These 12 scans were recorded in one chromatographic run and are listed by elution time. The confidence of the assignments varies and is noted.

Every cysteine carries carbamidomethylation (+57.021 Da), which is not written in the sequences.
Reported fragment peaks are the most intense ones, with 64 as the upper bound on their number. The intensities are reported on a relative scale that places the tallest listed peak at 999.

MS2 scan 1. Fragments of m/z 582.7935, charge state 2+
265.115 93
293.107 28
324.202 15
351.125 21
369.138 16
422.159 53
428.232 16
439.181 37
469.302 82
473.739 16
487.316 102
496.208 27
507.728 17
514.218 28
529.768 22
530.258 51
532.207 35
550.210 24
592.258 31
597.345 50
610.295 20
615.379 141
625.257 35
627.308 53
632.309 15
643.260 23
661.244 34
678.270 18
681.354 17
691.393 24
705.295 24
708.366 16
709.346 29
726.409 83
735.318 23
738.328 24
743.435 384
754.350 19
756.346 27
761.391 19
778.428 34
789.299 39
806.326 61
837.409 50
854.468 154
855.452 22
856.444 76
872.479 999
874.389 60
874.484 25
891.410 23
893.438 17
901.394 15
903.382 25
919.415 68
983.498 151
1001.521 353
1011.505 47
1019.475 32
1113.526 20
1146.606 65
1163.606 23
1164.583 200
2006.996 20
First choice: YEEQQQLVK
Conf.: firm
Marked peaks: 265.12 = a2, 293.11 = b2, 422.16 = b3, 428.23 = y7-NH3++, 487.32 = y4, 532.21 = b4-H2O, 550.21 = b4, 615.38 = y5, 661.24 = b5-NH3, 678.27 = b5, 726.41 = y6-NH3, 743.44 = y6, 789.30 = b6-NH3, 806.33 = b6, 854.47 = y7-H2O, 855.45 = y7-NH3, 872.48 = y7, 891.41 = a7, 901.39 = b7-H2O, 919.42 = b7, 983.50 = y8-H2O, 1001.52 = y8, 1164.58 = precursor

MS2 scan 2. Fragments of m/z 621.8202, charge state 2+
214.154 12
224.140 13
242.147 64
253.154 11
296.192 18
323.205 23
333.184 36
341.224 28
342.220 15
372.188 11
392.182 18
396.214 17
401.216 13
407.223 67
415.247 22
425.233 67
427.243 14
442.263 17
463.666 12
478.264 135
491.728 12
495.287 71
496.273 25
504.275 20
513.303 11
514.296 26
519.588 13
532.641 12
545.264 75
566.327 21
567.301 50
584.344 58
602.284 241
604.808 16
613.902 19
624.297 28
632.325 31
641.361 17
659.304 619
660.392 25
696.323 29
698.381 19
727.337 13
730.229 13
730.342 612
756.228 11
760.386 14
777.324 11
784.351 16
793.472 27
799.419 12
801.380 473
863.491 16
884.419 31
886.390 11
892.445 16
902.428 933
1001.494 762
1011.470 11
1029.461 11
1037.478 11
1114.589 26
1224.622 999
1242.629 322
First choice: QIVTAAGGPDSAR
Conf.: firm
Marked peaks: 214.15 = a2, 224.14 = b2-H2O, 242.15 = b2, 323.21 = b3-H2O, 333.18 = y3, 341.22 = b3, 392.18 = y9-H2O++, 425.23 = b4-NH3, 442.26 = b4, 495.29 = b5-H2O, 496.27 = b5-NH3, 513.30 = b5, 545.26 = y5, 566.33 = b6-H2O, 567.30 = b6-NH3, 584.34 = b6, 602.28 = y6, 641.36 = b7, 659.30 = y7, 698.38 = b8, 730.34 = y8, 784.35 = y9-NH3, 801.38 = y9, 884.42 = y10-H2O, 892.45 = b10-H2O, 902.43 = y10, 1001.49 = y11, 1114.59 = y12, 1242.63 = precursor

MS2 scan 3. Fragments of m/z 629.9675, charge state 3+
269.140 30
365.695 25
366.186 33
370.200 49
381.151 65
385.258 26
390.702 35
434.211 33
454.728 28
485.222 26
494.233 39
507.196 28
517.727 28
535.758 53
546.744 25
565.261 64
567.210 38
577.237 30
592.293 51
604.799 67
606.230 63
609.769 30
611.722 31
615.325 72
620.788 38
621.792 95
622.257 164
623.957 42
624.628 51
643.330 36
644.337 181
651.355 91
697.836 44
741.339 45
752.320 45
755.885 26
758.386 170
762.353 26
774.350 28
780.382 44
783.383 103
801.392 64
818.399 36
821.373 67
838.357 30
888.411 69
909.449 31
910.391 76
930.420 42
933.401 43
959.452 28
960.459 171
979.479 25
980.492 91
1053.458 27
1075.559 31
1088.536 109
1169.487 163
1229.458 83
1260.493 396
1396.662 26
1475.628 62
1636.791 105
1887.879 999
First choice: DHAGLADGTAAQEEHLPR
Conf.: good
Marked peaks: 381.15 = b4, 385.26 = y3, 390.70 = y6++, 454.73 = y7++, 494.23 = b5, 565.26 = b6, 604.80 = y11++, 623.96 = precursor-H2O+++, 651.36 = y5, 697.84 = y13++, 752.32 = b15++, 780.38 = y6, 818.40 = y16++, 838.36 = b9, 979.48 = y8, 1887.88 = precursor

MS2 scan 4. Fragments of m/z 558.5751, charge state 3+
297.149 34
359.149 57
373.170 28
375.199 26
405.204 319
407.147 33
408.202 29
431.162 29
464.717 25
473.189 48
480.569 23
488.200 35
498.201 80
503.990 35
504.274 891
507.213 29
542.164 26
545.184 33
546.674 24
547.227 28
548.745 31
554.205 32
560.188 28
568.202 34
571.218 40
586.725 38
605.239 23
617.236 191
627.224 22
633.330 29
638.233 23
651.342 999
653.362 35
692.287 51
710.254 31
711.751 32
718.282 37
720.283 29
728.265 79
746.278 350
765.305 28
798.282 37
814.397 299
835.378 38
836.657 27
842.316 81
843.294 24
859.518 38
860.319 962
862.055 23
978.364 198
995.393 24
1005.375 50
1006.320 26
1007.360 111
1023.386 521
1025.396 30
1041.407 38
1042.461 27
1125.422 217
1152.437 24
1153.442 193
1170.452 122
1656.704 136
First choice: KDDEEENYFVGSGGK
Conf.: firm
Marked peaks: 359.15 = b3, 405.20 = y5, 488.20 = b4, 504.27 = y6, 617.24 = b5, 633.33 = y7-H2O, 651.34 = y7, 718.28 = a6, 728.27 = b6-H2O, 746.28 = b6, 814.40 = y8, 842.32 = b7-H2O, 843.29 = b7-NH3, 860.32 = b7, 995.39 = a8, 1005.38 = b8-H2O, 1023.39 = b8, 1152.44 = b9-H2O, 1170.45 = b9

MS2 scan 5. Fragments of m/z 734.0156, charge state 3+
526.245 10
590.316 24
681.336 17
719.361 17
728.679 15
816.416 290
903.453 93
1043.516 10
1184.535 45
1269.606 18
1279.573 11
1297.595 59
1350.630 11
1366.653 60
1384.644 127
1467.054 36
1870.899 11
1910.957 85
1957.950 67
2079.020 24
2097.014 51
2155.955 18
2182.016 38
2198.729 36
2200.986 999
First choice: NQSTLHPEYNLSPEGSASLR
Conf.: good
Marked peaks: 590.32 = y6, 681.34 = b6, 719.36 = y7, 816.42 = y8, 903.45 = y9, 1043.52 = y19++, 1184.54 = b10, 1297.60 = b11, 1366.65 = b12-H2O, 1384.64 = b12, 1870.90 = y17, 1957.95 = y18

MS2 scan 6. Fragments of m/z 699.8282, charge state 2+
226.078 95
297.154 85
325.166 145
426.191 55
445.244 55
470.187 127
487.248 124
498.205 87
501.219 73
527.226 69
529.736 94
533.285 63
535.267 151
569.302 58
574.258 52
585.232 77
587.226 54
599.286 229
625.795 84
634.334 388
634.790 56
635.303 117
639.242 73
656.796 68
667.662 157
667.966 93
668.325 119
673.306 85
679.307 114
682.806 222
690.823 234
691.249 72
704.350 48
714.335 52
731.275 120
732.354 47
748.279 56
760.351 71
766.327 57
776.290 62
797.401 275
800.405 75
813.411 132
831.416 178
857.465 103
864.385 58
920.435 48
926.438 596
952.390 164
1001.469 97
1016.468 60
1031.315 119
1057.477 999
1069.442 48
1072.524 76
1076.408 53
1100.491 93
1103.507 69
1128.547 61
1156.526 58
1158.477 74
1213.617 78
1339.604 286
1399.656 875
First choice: ANGVMEYVETSAK
Conf.: good
Marked peaks: 226.08 = b3-NH3, 535.27 = y5, 585.23 = b6-NH3, 634.33 = y6, 690.82 = precursor-H2O++, 797.40 = y7, 864.39 = b8, 926.44 = y8, 1057.48 = y9

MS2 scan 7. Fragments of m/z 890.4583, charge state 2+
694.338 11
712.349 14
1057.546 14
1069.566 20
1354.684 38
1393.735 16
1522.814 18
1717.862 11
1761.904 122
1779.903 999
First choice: EEKPVEPIYSGALGYK
Conf.: tentative
Marked peaks: 694.34 = b6-H2O, 712.35 = b6, 1393.74 = y13

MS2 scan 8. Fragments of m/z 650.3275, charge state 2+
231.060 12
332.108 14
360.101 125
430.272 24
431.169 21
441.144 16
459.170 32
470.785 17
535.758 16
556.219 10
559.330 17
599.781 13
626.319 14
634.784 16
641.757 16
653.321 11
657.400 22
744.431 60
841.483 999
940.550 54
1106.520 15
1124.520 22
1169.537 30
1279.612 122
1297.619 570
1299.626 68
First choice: DDEVPSVQAALR
Conf.: firm
Marked peaks: 231.06 = b2, 332.11 = a3, 360.10 = b3, 430.27 = y4, 459.17 = b4, 556.22 = b5, 657.40 = y6, 744.43 = y7, 841.48 = y8, 940.55 = y9

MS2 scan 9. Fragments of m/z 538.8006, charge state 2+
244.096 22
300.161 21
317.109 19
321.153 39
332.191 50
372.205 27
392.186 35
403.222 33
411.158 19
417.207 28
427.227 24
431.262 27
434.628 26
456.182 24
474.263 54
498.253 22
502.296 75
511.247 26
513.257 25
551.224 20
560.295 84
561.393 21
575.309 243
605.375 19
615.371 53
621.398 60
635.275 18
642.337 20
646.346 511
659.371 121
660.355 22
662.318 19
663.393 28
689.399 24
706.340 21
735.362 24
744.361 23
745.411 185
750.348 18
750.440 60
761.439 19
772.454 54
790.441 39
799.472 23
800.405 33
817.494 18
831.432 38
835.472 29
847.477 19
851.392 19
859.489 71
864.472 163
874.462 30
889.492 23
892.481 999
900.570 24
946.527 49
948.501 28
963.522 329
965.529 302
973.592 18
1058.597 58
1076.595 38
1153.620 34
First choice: IAFVAGELTR
Conf.: firm
Marked peaks: 332.19 = b3, 431.26 = b4, 502.30 = b5, 575.31 = y5, 646.35 = y6, 745.41 = y7, 874.46 = y8-H2O, 892.48 = y8, 963.52 = y9, 1076.60 = precursor

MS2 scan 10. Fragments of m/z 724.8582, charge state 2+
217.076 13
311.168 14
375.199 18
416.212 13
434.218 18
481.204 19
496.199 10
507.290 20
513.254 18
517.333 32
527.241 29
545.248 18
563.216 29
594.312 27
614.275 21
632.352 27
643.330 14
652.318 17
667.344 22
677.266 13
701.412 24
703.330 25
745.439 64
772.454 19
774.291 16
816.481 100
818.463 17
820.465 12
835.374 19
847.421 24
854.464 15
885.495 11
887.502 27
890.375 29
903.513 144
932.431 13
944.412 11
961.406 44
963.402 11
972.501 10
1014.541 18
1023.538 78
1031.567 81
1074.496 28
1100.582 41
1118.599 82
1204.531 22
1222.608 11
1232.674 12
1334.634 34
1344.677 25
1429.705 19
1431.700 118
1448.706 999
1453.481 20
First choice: DFYHNAAAALEVK
Conf.: good
Marked peaks: 481.20 = b9++, 563.22 = b4, 667.34 = y12++, 677.27 = b5, 701.41 = y7, 772.45 = y8, 890.38 = b8, 961.41 = b9, 1023.54 = y10, 1074.50 = b10, 1448.71 = precursor
Probably co-isolated: TDLSQSALDSAVLK/2 at m/z 724.38, with 517.33 = y5, 545.25 = b5, 632.35 = y6, 745.44 = y7, 816.48 = y8, 903.51 = y9, 1031.57 = y10, 1118.60 = y11

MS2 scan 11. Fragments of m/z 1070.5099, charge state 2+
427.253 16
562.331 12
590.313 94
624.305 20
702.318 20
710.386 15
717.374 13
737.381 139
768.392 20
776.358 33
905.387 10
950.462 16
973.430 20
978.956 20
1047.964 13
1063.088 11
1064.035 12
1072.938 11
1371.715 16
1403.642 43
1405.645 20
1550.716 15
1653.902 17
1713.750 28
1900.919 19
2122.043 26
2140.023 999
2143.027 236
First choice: AIEIYFPSQCVDQAELEK
Conf.: tentative
Marked peaks: 427.25 = b4, 590.31 = b5, 702.32 = y12++, 717.37 = y6, 737.38 = b6, 1403.64 = y12, 1405.65 = b12-H2O, 1550.72 = y13, 1713.75 = y14, 2140.02 = precursor

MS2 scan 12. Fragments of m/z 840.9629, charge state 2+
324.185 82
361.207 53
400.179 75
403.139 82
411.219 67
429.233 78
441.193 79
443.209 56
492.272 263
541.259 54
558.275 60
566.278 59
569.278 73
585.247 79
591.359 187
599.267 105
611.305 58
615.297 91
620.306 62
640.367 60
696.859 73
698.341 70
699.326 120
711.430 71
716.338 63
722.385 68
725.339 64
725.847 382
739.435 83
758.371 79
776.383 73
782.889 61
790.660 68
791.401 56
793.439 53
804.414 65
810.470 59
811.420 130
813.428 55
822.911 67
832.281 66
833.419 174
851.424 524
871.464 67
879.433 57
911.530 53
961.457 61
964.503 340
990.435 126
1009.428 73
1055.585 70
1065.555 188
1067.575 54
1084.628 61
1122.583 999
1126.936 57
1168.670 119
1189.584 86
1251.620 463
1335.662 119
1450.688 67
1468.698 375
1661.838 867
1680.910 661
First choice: QDGVLLLALTNEPAAR
Conf.: good
Marked peaks: 400.18 = b4, 739.44 = b7, 793.44 = b8-NH3, 810.47 = b8, 871.46 = y8, 1055.59 = y10, 1168.67 = y11
Probably co-isolated: VIDTEGTLEMVFTPK/2 at m/z 840.43, with 429.23 = b4, 558.28 = b5, 615.30 = b6, 1122.58 = y10

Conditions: The sample material stems from Periconia digitata. Protein digestion was performed with trypsin. Which instrument? timsTOF Pro.